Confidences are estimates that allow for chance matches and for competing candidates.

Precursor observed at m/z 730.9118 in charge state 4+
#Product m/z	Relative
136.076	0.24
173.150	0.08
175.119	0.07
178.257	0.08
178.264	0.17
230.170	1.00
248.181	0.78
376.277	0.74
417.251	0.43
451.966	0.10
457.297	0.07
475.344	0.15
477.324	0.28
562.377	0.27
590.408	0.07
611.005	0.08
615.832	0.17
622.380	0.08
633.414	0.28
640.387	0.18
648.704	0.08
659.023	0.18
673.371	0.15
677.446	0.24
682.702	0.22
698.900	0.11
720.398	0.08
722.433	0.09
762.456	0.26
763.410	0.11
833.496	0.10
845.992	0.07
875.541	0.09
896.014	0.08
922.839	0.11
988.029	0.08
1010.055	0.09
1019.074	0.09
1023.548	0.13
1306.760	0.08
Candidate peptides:
- (tmt)-MK(tmt)DQGPDK(tmt)ENSGAIEASVK(tmt), probability 0.99
PTMs: a TMT 6/10/11-plex tag on the N-terminus, a TMT 6/10/11-plex tag on K2, a TMT 6/10/11-plex tag on K8 and a TMT 6/10/11-plex tag on K19 | Calculated monoisotopic mass: 2919.6147 Da | Precursor mass error: +1.2 ppm | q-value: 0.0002 | Residues whose order the peaks leave open: M1-D3, Q4-D7, K8-N10, S11-G12
Matched peaks:
| m/z | ion |
|---|---|
| 230.170 | cleaved tag |
| 376.277 | y1 |
| 417.251 | b3^2 |
| 475.344 | y2 |
| 562.377 | y3 |
| 611.005 | b10^3 |
| 615.832 | b7^2 |
| 633.414 | y4 |
| 659.023 | b12^3 |
| 682.702 | b13^3 |
| 720.398 | b14^3 |
| 762.456 | y5 |
| 763.410 | b15^3 |
| 833.496 | b3 |
| 845.992 | y12^2 |
| 875.541 | y6 |
| 988.029 | b12^2 |
| 1023.548 | b13^2 |

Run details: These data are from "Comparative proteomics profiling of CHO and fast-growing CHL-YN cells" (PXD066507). Origin (species): Cricetulus griseus. The sample: tmt channels: CHO-K1-IgG cells, CHL-YN-IgG cells, lung tissue (triplicates); fraction: 12. enzyme=trypsin. The instrument was Orbitrap Fusion Lumos, and the fragmentation method was HCD.